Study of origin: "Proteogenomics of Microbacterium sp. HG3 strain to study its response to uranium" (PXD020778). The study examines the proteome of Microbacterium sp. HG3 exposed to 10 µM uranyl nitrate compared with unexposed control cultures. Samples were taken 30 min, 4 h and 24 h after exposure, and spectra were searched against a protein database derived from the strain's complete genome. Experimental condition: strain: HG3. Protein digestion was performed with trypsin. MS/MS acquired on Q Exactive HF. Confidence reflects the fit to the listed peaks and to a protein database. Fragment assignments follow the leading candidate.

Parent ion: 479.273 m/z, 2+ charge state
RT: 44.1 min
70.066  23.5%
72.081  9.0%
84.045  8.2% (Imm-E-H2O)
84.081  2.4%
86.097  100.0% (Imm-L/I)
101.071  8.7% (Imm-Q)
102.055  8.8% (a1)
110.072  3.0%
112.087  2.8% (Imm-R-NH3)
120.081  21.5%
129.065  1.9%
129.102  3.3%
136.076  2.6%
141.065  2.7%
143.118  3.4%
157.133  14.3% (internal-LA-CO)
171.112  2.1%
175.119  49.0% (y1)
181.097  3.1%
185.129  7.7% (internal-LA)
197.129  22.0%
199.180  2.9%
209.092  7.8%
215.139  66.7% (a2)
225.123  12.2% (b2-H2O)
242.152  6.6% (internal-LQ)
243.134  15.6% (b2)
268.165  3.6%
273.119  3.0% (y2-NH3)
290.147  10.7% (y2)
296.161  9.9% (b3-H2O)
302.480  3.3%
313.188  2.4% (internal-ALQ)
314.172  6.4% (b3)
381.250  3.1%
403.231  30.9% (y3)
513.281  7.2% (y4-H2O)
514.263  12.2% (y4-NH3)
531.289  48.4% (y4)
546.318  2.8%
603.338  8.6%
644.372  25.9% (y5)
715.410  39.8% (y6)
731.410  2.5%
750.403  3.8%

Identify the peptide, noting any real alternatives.
#1 ELALQIDR 0.99

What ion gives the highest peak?
Ion: Imm-L/I. m/z: 86.097. Corresponds to the immonium ion of leucine or isoleucine.

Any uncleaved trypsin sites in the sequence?
Missed sites: 0.

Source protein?
RNA helicase (RSA3_10965, A0A147F6I9, Microbacterium testaceum), residues 436 to 443; it is shared, with other genes numbering 7.

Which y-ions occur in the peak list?
y1, y2, y3, y4, y5 and y6.